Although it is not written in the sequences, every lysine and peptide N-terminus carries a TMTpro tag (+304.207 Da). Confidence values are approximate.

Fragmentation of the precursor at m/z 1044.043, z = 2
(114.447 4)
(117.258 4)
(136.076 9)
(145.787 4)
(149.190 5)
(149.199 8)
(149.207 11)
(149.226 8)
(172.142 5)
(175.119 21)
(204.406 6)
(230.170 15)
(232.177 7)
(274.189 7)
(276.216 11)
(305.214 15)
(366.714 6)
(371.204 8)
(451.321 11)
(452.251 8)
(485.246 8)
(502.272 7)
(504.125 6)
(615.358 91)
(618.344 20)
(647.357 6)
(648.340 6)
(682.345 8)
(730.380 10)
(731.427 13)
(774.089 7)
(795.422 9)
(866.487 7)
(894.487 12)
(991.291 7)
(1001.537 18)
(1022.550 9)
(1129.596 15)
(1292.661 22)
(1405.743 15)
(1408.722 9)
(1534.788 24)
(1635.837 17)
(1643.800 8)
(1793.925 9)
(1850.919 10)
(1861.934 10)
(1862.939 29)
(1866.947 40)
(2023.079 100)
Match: M[Oxidation]TELYQSLADLNNVR [firm, 99%]
Chemical formula: C83[13C]7H148N22[15N]2O30S | Intensity explained: 52% | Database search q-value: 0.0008 | Organism: Mus musculus | Precursor neutral mass: 2086.071 Da | Order taken from the database: S7-A9
Labelled peaks: {"imm. Y": 136.08, "y1": 175.12, "y2": 274.19, "intact tag": 305.21, "y3-NH3": 371.20, "b1": 452.25, "y4-NH3": 485.25, "y4": 502.27, "y5": 615.36, "b3-CH4SO": 618.34, "b3": 682.35, "y6": 730.38, "b4-CH4SO": 731.43, "b4": 795.42, "b5-CH4SO": 894.49, "y9": 1001.54, "b6-CH4SO": 1022.55, "y10": 1129.60, "y11": 1292.66, "y12": 1405.74, "b10-CH4SO": 1408.72, "y13": 1534.79, "y14": 1635.84}

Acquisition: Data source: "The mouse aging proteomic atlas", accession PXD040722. Organism: Mus musculus. Conditions of this sample: strain: C57BL/6J; genotype: wild type; mixed in run: ages 6, 15, 24 and 30 months. Proteins were proteolysed with trypsin. Acquisition was done on Orbitrap Fusion Lumos.